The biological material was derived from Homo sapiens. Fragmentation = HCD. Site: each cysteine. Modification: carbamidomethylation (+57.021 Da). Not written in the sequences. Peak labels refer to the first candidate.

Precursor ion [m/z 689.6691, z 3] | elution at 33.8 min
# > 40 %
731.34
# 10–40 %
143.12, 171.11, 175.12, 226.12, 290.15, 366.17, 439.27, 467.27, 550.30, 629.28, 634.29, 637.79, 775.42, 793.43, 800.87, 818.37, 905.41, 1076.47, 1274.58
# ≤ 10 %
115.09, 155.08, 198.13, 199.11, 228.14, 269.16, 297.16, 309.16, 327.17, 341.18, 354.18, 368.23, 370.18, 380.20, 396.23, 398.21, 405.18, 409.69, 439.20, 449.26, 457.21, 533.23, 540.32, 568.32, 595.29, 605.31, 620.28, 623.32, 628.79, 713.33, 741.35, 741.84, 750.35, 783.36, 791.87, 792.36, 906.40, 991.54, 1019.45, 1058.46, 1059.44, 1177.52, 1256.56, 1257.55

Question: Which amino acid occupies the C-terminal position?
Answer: Arginine, symbol R.

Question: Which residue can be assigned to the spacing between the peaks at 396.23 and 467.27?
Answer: The distance between the peaks is 71.04, which fits the residue mass of alanine (A), 71.04.

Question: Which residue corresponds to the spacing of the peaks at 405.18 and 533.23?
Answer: For a gap of 128.05, the match is glutamine (Q), with residue mass 128.06.

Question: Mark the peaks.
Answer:
- y1 +R, 175.12
- y2 +D, 290.15
- y3 +D, 405.18
- y4 +Q, 533.23
- y5 +T, 634.29
- y6 +P, 731.34
- y6++, 366.17
- y7 +S, 818.37
- y7++, 409.69
- y8 +S, 905.41
- y9 +N, 1019.45
- y10 +G, 1076.47
- y11 +T, 1177.52
- y12 +P, 1274.58
- y12++, 637.79
- y14++ +PQ, 750.35
- y15++ +T, 800.87
- b2 +GI, 171.11
- b3 +G, 228.14
- b5 +PA, 396.23
- b6 +A, 467.27
- b7 +T, 568.32
- b9 +PQ, 793.43
- b11 +PT, 991.54
- y6-H2O, 713.33
- y10-H2O, 1058.46
- y10-NH3, 1059.44
- y12-H2O, 1256.56
- y12-NH3, 1257.55
- y12-H2O++, 628.79
- y12-NH3++, 629.28
- y14-H2O++, 741.35
- y14-NH3++, 741.84
- y15-H2O++, 791.87
- y15-NH3++, 792.36
- b6-H2O, 449.26
- b7-H2O, 550.30
- b9-H2O, 775.42
- a2, 143.12
- a5, 368.23
- a6, 439.27
- a7, 540.32
- int GP, 155.08
- int PQ-CO, 198.13
- int TP, 199.11
- int PQ, 226.12
- int GPAA, 297.16
- int TPQ-H2O, 309.16
- int TPQ, 327.17
- int PAAT, 341.18
- int PTGN, 370.18
- int ATPQ, 398.21
- int PTGNS, 457.21
- int PQPTGN, 595.29

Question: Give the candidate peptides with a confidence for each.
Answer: GIGPAATPQPTGNSSPTQDDR (0.99)